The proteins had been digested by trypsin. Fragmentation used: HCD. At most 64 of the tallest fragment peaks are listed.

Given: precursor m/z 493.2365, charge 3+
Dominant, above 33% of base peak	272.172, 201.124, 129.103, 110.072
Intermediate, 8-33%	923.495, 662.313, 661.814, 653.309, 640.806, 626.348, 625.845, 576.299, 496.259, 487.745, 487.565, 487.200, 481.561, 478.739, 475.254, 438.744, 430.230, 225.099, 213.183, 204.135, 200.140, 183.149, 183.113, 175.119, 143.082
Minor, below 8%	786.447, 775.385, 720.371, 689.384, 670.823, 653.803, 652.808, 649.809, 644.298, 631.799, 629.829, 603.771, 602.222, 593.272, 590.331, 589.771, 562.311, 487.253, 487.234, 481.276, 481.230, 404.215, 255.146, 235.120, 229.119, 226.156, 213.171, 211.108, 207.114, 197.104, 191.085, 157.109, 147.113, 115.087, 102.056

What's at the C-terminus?
Arginine, written R.

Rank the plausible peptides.
* HSFDDRYREPR (high)

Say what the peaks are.
102.056 (imm. E), 110.072 (imm. H), 157.109 (y1-H2O), 175.119 (y1), 197.104 (a2), 225.099 (b2), 255.146 (y2-NH3), 272.172 (y2), 430.230 (y6-NH3^2), 438.744 (y6^2), 487.234 (precursor-H2O^3), 487.253 (y7-H2O^2), 487.565 (precursor-NH3^3), 487.745 (y7-NH3^2), 496.259 (y7^2), 602.222 (b5), 603.771 (b9^2), 661.814 (y10-H2O^2), 662.313 (y10-NH3^2), 670.823 (y10^2)

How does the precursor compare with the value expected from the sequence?
m/z (calc) = 493.2359; error = +1.2 ppm.

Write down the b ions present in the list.
b2, b5 and b9.

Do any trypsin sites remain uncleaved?
The number of missed sites is 2: after R6 and R8.